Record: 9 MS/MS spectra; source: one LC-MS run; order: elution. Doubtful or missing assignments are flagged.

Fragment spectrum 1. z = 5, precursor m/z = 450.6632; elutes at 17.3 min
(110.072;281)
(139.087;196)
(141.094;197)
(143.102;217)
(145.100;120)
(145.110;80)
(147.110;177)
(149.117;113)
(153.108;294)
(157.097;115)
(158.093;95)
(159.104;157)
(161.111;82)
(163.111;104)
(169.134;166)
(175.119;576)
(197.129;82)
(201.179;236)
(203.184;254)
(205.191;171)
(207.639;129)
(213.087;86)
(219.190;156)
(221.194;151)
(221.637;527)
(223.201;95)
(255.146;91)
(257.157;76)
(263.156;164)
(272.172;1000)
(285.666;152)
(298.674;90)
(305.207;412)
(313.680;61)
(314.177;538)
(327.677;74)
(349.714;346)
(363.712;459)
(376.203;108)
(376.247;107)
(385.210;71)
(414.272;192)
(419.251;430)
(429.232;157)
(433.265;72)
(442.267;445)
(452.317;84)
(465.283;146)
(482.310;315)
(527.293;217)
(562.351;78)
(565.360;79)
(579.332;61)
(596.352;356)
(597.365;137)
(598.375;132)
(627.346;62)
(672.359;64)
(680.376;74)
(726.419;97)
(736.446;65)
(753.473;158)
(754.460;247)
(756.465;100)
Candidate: unassigned

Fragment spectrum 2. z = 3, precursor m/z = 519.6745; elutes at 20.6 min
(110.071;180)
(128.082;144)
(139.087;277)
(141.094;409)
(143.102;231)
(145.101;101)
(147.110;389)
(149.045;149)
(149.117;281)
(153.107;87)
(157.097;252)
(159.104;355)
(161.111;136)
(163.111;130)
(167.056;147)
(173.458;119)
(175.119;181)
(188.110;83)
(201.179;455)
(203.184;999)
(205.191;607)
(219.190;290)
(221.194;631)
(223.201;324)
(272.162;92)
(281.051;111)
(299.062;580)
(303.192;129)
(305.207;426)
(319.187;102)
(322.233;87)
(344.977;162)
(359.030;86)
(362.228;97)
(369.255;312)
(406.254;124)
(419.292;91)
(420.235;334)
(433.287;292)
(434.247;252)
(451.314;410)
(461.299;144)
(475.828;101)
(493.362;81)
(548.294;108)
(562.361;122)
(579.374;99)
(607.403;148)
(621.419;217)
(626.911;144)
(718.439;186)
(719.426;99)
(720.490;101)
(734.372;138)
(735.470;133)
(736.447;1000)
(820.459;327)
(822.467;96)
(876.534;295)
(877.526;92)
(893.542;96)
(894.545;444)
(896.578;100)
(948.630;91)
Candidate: not identified

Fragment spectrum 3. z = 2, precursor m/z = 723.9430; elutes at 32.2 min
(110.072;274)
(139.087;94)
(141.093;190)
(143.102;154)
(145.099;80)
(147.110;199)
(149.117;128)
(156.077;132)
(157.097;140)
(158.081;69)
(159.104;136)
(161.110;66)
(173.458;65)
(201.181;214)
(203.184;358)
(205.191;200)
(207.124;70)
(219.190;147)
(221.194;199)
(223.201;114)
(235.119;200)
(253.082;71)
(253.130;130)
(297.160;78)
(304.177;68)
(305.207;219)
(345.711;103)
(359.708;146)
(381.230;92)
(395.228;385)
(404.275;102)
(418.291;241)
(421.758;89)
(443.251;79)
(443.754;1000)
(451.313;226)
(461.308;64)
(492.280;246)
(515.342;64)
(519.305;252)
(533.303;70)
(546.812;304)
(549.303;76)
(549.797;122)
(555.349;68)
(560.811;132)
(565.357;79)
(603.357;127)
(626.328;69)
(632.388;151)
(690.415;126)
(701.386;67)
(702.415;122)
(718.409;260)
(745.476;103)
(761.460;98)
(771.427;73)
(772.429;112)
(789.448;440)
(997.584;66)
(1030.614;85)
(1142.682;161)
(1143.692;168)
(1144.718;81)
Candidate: [+304.2054]-VDIIHNK[+304.2054], moderate
Peak assignments:
(110.072;274) "H immonium"
(139.087;94) "unassigned"
(141.093;190) "unassigned"
(143.102;154) "unassigned"
(145.099;80) "unassigned"
(147.110;199) "unassigned"
(149.117;128) "unassigned"
(156.077;132) "unassigned"
(157.097;140) "unassigned"
(158.081;69) "unassigned"
(159.104;136) "unassigned"
(161.110;66) "unassigned"
(173.458;65) "unassigned"
(201.181;214) "unassigned"
(203.184;358) "unassigned"
(205.191;200) "unassigned"
(207.124;70) "unassigned"
(219.190;147) "unassigned"
(221.194;199) "unassigned"
(223.201;114) "unassigned"
(235.119;200) "unassigned"
(253.082;71) "unassigned"
(253.130;130) "unassigned"
(297.160;78) "unassigned"
(304.177;68) "unassigned"
(305.207;219) "unassigned"
(345.711;103) "unassigned"
(359.708;146) "unassigned"
(381.230;92) "unassigned"
(395.228;385) "unassigned"
(404.275;102) "b1"
(418.291;241) "unassigned"
(421.758;89) "unassigned"
(443.251;79) "unassigned"
(443.754;1000) "unassigned"
(451.313;226) "y1"
(461.308;64) "unassigned"
(492.280;246) "unassigned"
(515.342;64) "unassigned"
(519.305;252) "b2"
(533.303;70) "unassigned"
(546.812;304) "unassigned"
(549.303;76) "unassigned"
(549.797;122) "unassigned"
(555.349;68) "unassigned"
(560.811;132) "unassigned"
(565.357;79) "y2"
(603.357;127) "unassigned"
(626.328;69) "unassigned"
(632.388;151) "b3"
(690.415;126) "unassigned"
(701.386;67) "unassigned"
(702.415;122) "y3"
(718.409;260) "unassigned"
(745.476;103) "b4"
(761.460;98) "unassigned"
(771.427;73) "unassigned"
(772.429;112) "unassigned"
(789.448;440) "unassigned"
(997.584;66) "unassigned"
(1030.614;85) "unassigned"
(1142.682;161) "unassigned"
(1143.692;168) "unassigned"
(1144.718;81) "unassigned"

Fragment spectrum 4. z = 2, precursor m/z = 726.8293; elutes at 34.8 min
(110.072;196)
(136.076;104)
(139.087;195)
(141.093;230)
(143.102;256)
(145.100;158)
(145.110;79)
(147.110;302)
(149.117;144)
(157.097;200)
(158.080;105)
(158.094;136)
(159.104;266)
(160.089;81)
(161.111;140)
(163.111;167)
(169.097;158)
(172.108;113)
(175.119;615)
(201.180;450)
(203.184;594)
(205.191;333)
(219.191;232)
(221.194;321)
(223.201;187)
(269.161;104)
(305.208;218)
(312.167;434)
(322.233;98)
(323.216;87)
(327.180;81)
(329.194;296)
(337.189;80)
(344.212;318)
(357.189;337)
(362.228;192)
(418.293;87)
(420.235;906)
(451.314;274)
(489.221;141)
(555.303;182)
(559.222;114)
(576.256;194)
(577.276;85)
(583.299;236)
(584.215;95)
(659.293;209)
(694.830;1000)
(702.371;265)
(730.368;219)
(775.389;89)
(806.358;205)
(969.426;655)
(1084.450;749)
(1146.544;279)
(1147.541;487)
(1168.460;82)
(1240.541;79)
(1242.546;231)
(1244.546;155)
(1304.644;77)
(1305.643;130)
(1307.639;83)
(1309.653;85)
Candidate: [+304.2054]-DYFM[+15.9949]SC[+57.0215]PGR, high
Modifications: an iTRAQ 8-plex tag on the N-terminus, oxidation on M4 and carbamidomethylation on C6; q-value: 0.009
Peak assignments:
(110.072;196) "unassigned"
(136.076;104) "Y immonium"
(139.087;195) "unassigned"
(141.093;230) "unassigned"
(143.102;256) "unassigned"
(145.100;158) "unassigned"
(145.110;79) "unassigned"
(147.110;302) "unassigned"
(149.117;144) "unassigned"
(157.097;200) "unassigned"
(158.080;105) "unassigned"
(158.094;136) "y1-NH3"
(159.104;266) "unassigned"
(160.089;81) "unassigned"
(161.111;140) "unassigned"
(163.111;167) "unassigned"
(169.097;158) "unassigned"
(172.108;113) "unassigned"
(175.119;615) "y1"
(201.180;450) "unassigned"
(203.184;594) "unassigned"
(205.191;333) "unassigned"
(219.191;232) "unassigned"
(221.194;321) "unassigned"
(223.201;187) "unassigned"
(269.161;104) "unassigned"
(305.208;218) "unassigned"
(312.167;434) "y3-NH3"
(322.233;98) "unassigned"
(323.216;87) "unassigned"
(327.180;81) "unassigned"
(329.194;296) "y3"
(337.189;80) "unassigned"
(344.212;318) "unassigned"
(357.189;337) "unassigned"
(362.228;192) "unassigned"
(418.293;87) "unassigned"
(420.235;906) "b1"
(451.314;274) "unassigned"
(489.221;141) "y4"
(555.303;182) "a2"
(559.222;114) "y5-NH3"
(576.256;194) "y5"
(577.276;85) "unassigned"
(583.299;236) "b2"
(584.215;95) "unassigned"
(659.293;209) "y6-CH4SO"
(694.830;1000) "precursor-CH4SO++"
(702.371;265) "a3"
(730.368;219) "b3"
(775.389;89) "unassigned"
(806.358;205) "y7-CH4SO"
(969.426;655) "y8-CH4SO"
(1084.450;749) "unassigned"
(1146.544;279) "unassigned"
(1147.541;487) "unassigned"
(1168.460;82) "unassigned"
(1240.541;79) "unassigned"
(1242.546;231) "unassigned"
(1244.546;155) "unassigned"
(1304.644;77) "unassigned"
(1305.643;130) "unassigned"
(1307.639;83) "unassigned"
(1309.653;85) "unassigned"

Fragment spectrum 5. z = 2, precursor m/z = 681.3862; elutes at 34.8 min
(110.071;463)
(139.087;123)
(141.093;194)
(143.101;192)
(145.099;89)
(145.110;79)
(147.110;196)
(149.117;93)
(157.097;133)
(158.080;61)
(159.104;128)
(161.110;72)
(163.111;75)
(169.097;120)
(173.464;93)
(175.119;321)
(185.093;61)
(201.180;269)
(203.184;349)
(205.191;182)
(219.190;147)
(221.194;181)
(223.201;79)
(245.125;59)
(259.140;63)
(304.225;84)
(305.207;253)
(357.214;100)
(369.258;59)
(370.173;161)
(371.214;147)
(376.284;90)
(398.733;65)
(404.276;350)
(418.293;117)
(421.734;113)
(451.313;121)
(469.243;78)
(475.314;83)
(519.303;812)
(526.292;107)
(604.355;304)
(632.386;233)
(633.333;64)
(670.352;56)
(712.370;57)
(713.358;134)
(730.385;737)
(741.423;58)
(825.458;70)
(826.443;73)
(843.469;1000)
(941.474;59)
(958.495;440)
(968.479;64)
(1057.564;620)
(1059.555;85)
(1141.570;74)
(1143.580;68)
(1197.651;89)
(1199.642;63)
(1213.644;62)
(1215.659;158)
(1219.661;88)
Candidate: [+304.2054]-VDIPSGQVSR, high
Modifications: an iTRAQ 8-plex tag on the N-terminus; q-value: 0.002
Peak assignments:
(110.071;463) "unassigned"
(139.087;123) "unassigned"
(141.093;194) "unassigned"
(143.101;192) "unassigned"
(145.099;89) "unassigned"
(145.110;79) "unassigned"
(147.110;196) "unassigned"
(149.117;93) "unassigned"
(157.097;133) "PS-CO internal"
(158.080;61) "unassigned"
(159.104;128) "unassigned"
(161.110;72) "unassigned"
(163.111;75) "unassigned"
(169.097;120) "unassigned"
(173.464;93) "unassigned"
(175.119;321) "y1"
(185.093;61) "PS internal"
(201.180;269) "unassigned"
(203.184;349) "unassigned"
(205.191;182) "unassigned"
(219.190;147) "unassigned"
(221.194;181) "unassigned"
(223.201;79) "unassigned"
(245.125;59) "y2-NH3"
(259.140;63) "unassigned"
(304.225;84) "unassigned"
(305.207;253) "unassigned"
(357.214;100) "unassigned"
(369.258;59) "unassigned"
(370.173;161) "PSGQ internal"
(371.214;147) "unassigned"
(376.284;90) "a1"
(398.733;65) "unassigned"
(404.276;350) "b1"
(418.293;117) "unassigned"
(421.734;113) "unassigned"
(451.313;121) "unassigned"
(469.243;78) "PSGQV internal"
(475.314;83) "unassigned"
(519.303;812) "b2"
(526.292;107) "unassigned"
(604.355;304) "unassigned"
(632.386;233) "b3"
(633.333;64) "y6"
(670.352;56) "unassigned"
(712.370;57) "y7-H2O"
(713.358;134) "y7-NH3"
(730.385;737) "y7"
(741.423;58) "unassigned"
(825.458;70) "y8-H2O"
(826.443;73) "y8-NH3"
(843.469;1000) "y8"
(941.474;59) "y9-NH3"
(958.495;440) "y9"
(968.479;64) "unassigned"
(1057.564;620) "unassigned"
(1059.555;85) "unassigned"
(1141.570;74) "unassigned"
(1143.580;68) "unassigned"
(1197.651;89) "unassigned"
(1199.642;63) "unassigned"
(1213.644;62) "unassigned"
(1215.659;158) "unassigned"
(1219.661;88) "unassigned"

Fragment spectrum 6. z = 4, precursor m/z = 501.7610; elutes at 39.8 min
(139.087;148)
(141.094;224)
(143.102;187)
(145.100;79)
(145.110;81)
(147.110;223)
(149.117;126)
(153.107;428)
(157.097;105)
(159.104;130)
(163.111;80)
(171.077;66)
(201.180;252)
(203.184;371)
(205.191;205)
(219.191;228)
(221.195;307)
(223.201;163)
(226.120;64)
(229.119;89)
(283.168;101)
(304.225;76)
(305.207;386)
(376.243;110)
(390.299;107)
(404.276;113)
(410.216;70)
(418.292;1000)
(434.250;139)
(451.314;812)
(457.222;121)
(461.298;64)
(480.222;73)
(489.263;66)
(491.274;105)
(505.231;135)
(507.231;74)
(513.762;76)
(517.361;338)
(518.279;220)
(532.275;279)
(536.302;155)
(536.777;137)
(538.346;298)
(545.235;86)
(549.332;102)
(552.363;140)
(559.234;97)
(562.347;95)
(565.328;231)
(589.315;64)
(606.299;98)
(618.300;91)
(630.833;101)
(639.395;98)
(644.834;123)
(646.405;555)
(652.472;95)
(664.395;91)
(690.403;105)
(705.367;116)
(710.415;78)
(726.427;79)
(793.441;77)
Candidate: no peptide assigned

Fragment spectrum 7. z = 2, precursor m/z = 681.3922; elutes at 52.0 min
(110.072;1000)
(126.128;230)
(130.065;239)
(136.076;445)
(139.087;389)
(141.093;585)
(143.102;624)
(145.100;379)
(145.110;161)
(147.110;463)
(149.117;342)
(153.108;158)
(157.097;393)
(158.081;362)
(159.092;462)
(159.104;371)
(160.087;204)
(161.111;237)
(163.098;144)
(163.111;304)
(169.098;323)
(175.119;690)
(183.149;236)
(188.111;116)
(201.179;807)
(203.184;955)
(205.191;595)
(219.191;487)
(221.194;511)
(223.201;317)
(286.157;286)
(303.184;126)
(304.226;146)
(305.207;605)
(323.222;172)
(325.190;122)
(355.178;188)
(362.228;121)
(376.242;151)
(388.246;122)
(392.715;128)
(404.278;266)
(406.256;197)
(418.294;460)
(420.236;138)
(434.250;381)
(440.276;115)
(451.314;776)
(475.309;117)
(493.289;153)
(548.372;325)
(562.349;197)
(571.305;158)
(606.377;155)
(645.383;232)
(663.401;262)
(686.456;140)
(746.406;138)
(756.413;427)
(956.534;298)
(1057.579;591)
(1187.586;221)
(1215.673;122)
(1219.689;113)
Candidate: [+304.2054]-TSLPWAVAGR, low
Peak assignments:
(110.072;1000) "unassigned"
(126.128;230) "unassigned"
(130.065;239) "unassigned"
(136.076;445) "unassigned"
(139.087;389) "unassigned"
(141.093;585) "unassigned"
(143.102;624) "unassigned"
(145.100;379) "unassigned"
(145.110;161) "unassigned"
(147.110;463) "unassigned"
(149.117;342) "unassigned"
(153.108;158) "unassigned"
(157.097;393) "unassigned"
(158.081;362) "unassigned"
(159.092;462) "W immonium"
(159.104;371) "unassigned"
(160.087;204) "unassigned"
(161.111;237) "unassigned"
(163.098;144) "unassigned"
(163.111;304) "unassigned"
(169.098;323) "unassigned"
(175.119;690) "y1"
(183.149;236) "unassigned"
(188.111;116) "unassigned"
(201.179;807) "unassigned"
(203.184;955) "unassigned"
(205.191;595) "unassigned"
(219.191;487) "unassigned"
(221.194;511) "unassigned"
(223.201;317) "unassigned"
(286.157;286) "unassigned"
(303.184;126) "unassigned"
(304.226;146) "unassigned"
(305.207;605) "unassigned"
(323.222;172) "unassigned"
(325.190;122) "unassigned"
(355.178;188) "unassigned"
(362.228;121) "unassigned"
(376.242;151) "unassigned"
(388.246;122) "unassigned"
(392.715;128) "unassigned"
(404.278;266) "unassigned"
(406.256;197) "b1"
(418.294;460) "unassigned"
(420.236;138) "unassigned"
(434.250;381) "unassigned"
(440.276;115) "unassigned"
(451.314;776) "unassigned"
(475.309;117) "unassigned"
(493.289;153) "b2"
(548.372;325) "unassigned"
(562.349;197) "unassigned"
(571.305;158) "unassigned"
(606.377;155) "b3"
(645.383;232) "unassigned"
(663.401;262) "unassigned"
(686.456;140) "unassigned"
(746.406;138) "unassigned"
(756.413;427) "y7"
(956.534;298) "y9"
(1057.579;591) "unassigned"
(1187.586;221) "unassigned"
(1215.673;122) "unassigned"
(1219.689;113) "unassigned"

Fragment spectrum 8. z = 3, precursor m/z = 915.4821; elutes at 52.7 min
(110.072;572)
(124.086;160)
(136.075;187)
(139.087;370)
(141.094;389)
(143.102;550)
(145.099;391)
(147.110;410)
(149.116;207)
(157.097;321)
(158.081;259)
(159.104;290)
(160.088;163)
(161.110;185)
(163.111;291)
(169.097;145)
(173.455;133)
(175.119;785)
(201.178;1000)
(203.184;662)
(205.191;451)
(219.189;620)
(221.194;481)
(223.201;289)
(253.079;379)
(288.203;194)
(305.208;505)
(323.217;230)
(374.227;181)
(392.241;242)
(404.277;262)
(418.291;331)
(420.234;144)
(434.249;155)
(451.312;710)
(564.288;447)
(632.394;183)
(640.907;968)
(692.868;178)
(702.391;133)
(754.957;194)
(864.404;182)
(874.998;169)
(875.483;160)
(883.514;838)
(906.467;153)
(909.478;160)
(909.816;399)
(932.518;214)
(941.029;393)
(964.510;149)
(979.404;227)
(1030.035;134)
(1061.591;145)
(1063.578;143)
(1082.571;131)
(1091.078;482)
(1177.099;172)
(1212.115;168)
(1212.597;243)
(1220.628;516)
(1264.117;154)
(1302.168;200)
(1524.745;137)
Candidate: [+304.2054]-SGDGQDDAGELDFSGLLK[+304.2054]RR, high
Modifications: an iTRAQ 8-plex tag on the N-terminus and an iTRAQ 8-plex tag on K18; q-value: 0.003
Peak assignments:
(110.072;572) "unassigned"
(124.086;160) "unassigned"
(136.075;187) "unassigned"
(139.087;370) "unassigned"
(141.094;389) "unassigned"
(143.102;550) "unassigned"
(145.099;391) "unassigned"
(147.110;410) "unassigned"
(149.116;207) "unassigned"
(157.097;321) "unassigned"
(158.081;259) "unassigned"
(159.104;290) "unassigned"
(160.088;163) "unassigned"
(161.110;185) "unassigned"
(163.111;291) "unassigned"
(169.097;145) "unassigned"
(173.455;133) "unassigned"
(175.119;785) "y1"
(201.178;1000) "unassigned"
(203.184;662) "unassigned"
(205.191;451) "unassigned"
(219.189;620) "unassigned"
(221.194;481) "unassigned"
(223.201;289) "unassigned"
(253.079;379) "unassigned"
(288.203;194) "unassigned"
(305.208;505) "unassigned"
(323.217;230) "unassigned"
(374.227;181) "unassigned"
(392.241;242) "b1"
(404.277;262) "unassigned"
(418.291;331) "unassigned"
(420.234;144) "unassigned"
(434.249;155) "unassigned"
(451.312;710) "unassigned"
(564.288;447) "b3"
(632.394;183) "y8-NH3++"
(640.907;968) "y8++"
(692.868;178) "unassigned"
(702.391;133) "unassigned"
(754.957;194) "y10++"
(864.404;182) "b6"
(874.998;169) "y13-NH3++"
(875.483;160) "unassigned"
(883.514;838) "y13++"
(906.467;153) "unassigned"
(909.478;160) "precursor-H2O+++"
(909.816;399) "precursor-NH3+++"
(932.518;214) "y14-NH3++"
(941.029;393) "y14++"
(964.510;149) "unassigned"
(979.404;227) "unassigned"
(1030.035;134) "unassigned"
(1061.591;145) "unassigned"
(1063.578;143) "unassigned"
(1082.571;131) "y17-NH3++"
(1091.078;482) "y17++"
(1177.099;172) "y19++"
(1212.115;168) "unassigned"
(1212.597;243) "unassigned"
(1220.628;516) "unassigned"
(1264.117;154) "unassigned"
(1302.168;200) "unassigned"
(1524.745;137) "unassigned"

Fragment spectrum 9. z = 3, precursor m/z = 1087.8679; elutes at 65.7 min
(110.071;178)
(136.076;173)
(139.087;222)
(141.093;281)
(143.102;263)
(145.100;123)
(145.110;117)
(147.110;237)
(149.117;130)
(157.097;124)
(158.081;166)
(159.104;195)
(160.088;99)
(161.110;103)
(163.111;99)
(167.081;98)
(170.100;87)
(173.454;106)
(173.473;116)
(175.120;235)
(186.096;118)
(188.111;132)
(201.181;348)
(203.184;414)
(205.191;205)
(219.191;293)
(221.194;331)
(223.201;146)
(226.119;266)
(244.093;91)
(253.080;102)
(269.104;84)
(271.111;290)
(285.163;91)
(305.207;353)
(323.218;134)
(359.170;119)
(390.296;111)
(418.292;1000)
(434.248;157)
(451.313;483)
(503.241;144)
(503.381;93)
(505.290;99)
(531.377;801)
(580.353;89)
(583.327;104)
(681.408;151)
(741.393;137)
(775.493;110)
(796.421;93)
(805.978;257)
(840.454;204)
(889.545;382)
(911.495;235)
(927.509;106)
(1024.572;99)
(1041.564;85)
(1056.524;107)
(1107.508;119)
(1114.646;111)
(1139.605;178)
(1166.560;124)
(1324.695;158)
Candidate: [+304.2054]-LLPFNPQLFQDNC[+57.0215]GEMEQDTEK[+304.2054], high
Modifications: an iTRAQ 8-plex tag on the N-terminus, carbamidomethylation on C13 and an iTRAQ 8-plex tag on K22; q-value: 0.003
Peak assignments:
(110.071;178) "unassigned"
(136.076;173) "unassigned"
(139.087;222) "unassigned"
(141.093;281) "unassigned"
(143.102;263) "unassigned"
(145.100;123) "unassigned"
(145.110;117) "unassigned"
(147.110;237) "unassigned"
(149.117;130) "unassigned"
(157.097;124) "unassigned"
(158.081;166) "unassigned"
(159.104;195) "unassigned"
(160.088;99) "unassigned"
(161.110;103) "unassigned"
(163.111;99) "unassigned"
(167.081;98) "unassigned"
(170.100;87) "unassigned"
(173.454;106) "unassigned"
(173.473;116) "unassigned"
(175.120;235) "unassigned"
(186.096;118) "unassigned"
(188.111;132) "unassigned"
(201.181;348) "unassigned"
(203.184;414) "unassigned"
(205.191;205) "unassigned"
(219.191;293) "unassigned"
(221.194;331) "unassigned"
(223.201;146) "unassigned"
(226.119;266) "unassigned"
(244.093;91) "unassigned"
(253.080;102) "unassigned"
(269.104;84) "unassigned"
(271.111;290) "unassigned"
(285.163;91) "unassigned"
(305.207;353) "cleaved tag"
(323.218;134) "unassigned"
(359.170;119) "PFN internal"
(390.296;111) "a1"
(418.292;1000) "b1"
(434.248;157) "unassigned"
(451.313;483) "y1"
(503.241;144) "unassigned"
(503.381;93) "a2"
(505.290;99) "unassigned"
(531.377;801) "b2"
(580.353;89) "y2"
(583.327;104) "unassigned"
(681.408;151) "y3"
(741.393;137) "unassigned"
(775.493;110) "b4"
(796.421;93) "y4"
(805.978;257) "unassigned"
(840.454;204) "unassigned"
(889.545;382) "b5"
(911.495;235) "unassigned"
(927.509;106) "unassigned"
(1024.572;99) "unassigned"
(1041.564;85) "unassigned"
(1056.524;107) "unassigned"
(1107.508;119) "unassigned"
(1114.646;111) "b7"
(1139.605;178) "unassigned"
(1166.560;124) "y7-H2O"
(1324.695;158) "unassigned"

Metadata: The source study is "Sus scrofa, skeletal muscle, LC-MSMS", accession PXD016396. The analysed material came from Sus scrofa domesticus. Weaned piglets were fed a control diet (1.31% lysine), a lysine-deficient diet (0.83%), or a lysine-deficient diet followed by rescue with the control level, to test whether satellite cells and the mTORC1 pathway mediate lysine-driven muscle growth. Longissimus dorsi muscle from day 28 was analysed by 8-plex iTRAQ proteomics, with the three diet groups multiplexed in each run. Experimental condition: run type: fraction series; strain: Duroc x Landrace x Large White crossbred; material: longissimus dorsi skeletal muscle; multiplexed diets: control (1.31% lysine), lysine deficiency (0.83% lysine), lysine rescue, pooled reference; fraction: 14. Proteins were cut into peptides with trypsin. Fragmentation was carried out by HCD, with Orbitrap Fusion as the instrument.